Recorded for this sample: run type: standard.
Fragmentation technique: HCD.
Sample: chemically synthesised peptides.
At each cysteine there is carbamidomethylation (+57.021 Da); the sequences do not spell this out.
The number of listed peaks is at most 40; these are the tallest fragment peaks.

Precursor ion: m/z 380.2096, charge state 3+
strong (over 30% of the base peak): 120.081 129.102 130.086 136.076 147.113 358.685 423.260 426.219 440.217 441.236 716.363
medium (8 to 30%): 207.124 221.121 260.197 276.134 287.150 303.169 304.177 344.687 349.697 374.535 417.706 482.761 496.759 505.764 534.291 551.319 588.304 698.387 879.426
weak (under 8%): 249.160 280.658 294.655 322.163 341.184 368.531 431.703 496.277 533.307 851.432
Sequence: FRHFQYLK
Chance of being right: 99%
Other contenders: none found
Theoretical neutral mass: 1137.6083 Da | Share of listed intensity explained: 83% | Bonds covered: 7 of 7 | Precursor neutral mass: 1137.607 Da | Residues the ladder does not order: none
Peak labels: 358.685 is b5(2+), 120.081 is F immonium, 440.217 is b6(2+), 441.236 is b3, 129.102 is y1-H2O, 147.113 is y1, 130.086 is y1-NH3, 716.363 is b5, 136.076 is Y immonium, 423.260 is y3, 374.535 is prec-NH3(3+), 304.177 is b2, 879.426 is b6, 588.304 is b4, 221.121 is b3(2+), 534.291 is y4-NH3, 551.319 is y4, 349.697 is y5(2+), 260.197 is y2, 698.387 is y5, 287.150 is b2-NH3, 276.134 is internal-FQ, 496.759 is b7(2+), 496.277 is y7(2+), 851.432 is a6, 431.703 is b6-NH3(2+), 341.184 is y5-NH3(2+), 533.307 is y4-H2O, 294.655 is b4(2+)